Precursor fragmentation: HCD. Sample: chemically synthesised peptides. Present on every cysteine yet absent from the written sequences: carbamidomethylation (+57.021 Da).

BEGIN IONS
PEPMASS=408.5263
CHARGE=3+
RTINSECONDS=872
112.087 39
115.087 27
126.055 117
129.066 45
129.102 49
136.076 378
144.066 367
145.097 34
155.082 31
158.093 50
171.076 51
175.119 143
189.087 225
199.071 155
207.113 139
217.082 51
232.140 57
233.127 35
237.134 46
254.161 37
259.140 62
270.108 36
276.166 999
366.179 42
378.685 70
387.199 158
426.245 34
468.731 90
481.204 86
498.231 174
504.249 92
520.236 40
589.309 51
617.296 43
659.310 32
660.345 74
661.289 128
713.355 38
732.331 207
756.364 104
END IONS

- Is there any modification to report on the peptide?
  None.

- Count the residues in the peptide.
  It has 10 residues.

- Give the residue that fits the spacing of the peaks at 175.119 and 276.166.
  Observed difference: 101.047. Matching residue: threonine (T). Residue mass: 101.048.

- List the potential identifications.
  DTAYPREDTR (prob. 0.99)

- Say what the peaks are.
  112.087 → immonium R-NH3
136.076 → immonium Y
158.093 → y1-NH3+
175.119 → y1+
189.087 → a2+
199.071 → b2-H2O+
217.082 → b2+
254.161 → int PR
259.140 → y2-NH3+
270.108 → b3-H2O+
276.166 → y2+
378.685 → y6-NH3++
387.199 → y6++
468.731 → y7++
498.231 → int PRED
504.249 → y8++
520.236 → y4+
659.310 → y5-NH3+
756.364 → y6-NH3+

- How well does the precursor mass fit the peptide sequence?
  Computed m/z 408.5266, giving -0.6 ppm error.

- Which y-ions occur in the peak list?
  y1, y2, y4, y6, y7 and y8.